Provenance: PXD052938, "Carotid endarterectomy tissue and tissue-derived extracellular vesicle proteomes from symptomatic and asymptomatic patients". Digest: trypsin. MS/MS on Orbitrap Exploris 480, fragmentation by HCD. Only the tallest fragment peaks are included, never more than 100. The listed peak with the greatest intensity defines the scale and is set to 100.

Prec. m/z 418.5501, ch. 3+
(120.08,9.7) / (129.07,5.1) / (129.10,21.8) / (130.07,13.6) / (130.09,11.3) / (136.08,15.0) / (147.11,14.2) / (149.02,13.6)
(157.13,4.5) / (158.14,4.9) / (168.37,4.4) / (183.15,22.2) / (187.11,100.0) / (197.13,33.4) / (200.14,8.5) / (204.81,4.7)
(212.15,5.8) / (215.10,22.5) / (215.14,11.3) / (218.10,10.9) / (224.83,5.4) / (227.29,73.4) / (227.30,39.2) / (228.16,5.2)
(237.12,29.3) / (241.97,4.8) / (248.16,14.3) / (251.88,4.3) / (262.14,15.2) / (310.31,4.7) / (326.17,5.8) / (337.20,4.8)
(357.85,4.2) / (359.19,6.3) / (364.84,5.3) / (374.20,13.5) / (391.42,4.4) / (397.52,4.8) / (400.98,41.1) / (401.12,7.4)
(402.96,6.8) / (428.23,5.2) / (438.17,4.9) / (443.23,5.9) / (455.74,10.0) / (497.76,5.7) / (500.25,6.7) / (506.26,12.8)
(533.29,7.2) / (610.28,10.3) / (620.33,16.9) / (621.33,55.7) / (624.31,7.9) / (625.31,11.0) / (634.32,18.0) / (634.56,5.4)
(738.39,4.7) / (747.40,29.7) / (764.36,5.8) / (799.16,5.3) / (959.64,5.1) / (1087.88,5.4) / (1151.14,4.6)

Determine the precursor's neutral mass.
Computed: 1252.628 Da. Method: (m/z − 1.00728) × 3.

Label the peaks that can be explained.
129.10 is y(1)-H2O; 130.09 is y(1)-NH3; 136.08 is immonium Y; 147.11 is y(1); 215.14 is a(2); 248.16 is y(2); 326.17 is b(3)-H2O; 374.20 is y(6)++; 455.74 is y(7)++; 506.26 is y(8)++; 620.33 is b(5); 634.32 is y(5); 747.40 is y(6)

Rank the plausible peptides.
EITYIN(deam)RDTK
Conf.: probable
Other contenders: none close